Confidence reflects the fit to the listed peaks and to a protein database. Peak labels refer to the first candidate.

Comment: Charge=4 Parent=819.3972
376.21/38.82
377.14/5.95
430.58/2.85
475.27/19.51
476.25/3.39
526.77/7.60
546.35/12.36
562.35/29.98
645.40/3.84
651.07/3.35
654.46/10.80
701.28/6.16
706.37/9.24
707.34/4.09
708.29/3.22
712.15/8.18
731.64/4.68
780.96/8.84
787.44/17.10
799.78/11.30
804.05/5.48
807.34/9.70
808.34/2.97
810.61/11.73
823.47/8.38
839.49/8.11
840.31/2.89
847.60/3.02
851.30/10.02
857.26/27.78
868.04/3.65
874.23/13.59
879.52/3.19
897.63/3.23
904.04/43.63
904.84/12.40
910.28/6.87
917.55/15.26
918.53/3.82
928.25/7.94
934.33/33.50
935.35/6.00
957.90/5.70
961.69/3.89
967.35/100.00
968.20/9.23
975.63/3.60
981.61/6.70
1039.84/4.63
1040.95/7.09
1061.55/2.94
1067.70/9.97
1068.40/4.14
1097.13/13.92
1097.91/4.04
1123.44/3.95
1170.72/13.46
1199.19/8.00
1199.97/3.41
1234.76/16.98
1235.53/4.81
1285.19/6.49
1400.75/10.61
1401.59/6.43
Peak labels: 376.21 y1 | 377.14 y1 iso1 | 475.27 y2 | 476.25 y2 iso1 | 526.77 b7++ | 546.35 y3 | 562.35 b8++ | 654.46 b10++ | 706.37 y4 | 707.34 y4 iso1 | 799.78 y13++ | 807.34 y5 | 808.34 y5 iso1 | 839.49 b13++ | 868.04 b14++ | 917.55 b15++ | 981.61 b16++ | 1061.55 b17++ | 1067.70 y18-H2O++ | 1097.13 b18++ | 1123.44 b8 | 1170.72 b19++ | 1199.19 b20++ | 1234.76 b21++ | 1285.19 b22++ | 1400.75 b24++
Shortlist: {"(tmt)-HQGPC(cam)DQAPSPC(cam)LGVQC(cam)AFGATC(cam)AVK(tmt)": 0.99}
Chemical formula: C132[13C]8H222N38[15N]2O42S4
Calculated monoisotopic mass: 3273.5557 Da
Bond coverage: 16 of 25
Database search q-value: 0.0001
Organism: Homo sapiens
Neutral mass: 3273.560 Da
Residues the ladder does not order: H1-Q7, P9-S10, P11-L13

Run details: The sample material stems from Homo sapiens. The enzyme used for digestion was trypsin. Precursors were fragmented using CID; instrument: Orbitrap Fusion. Fragment masses are of low resolution, good to about 0.5 m/z.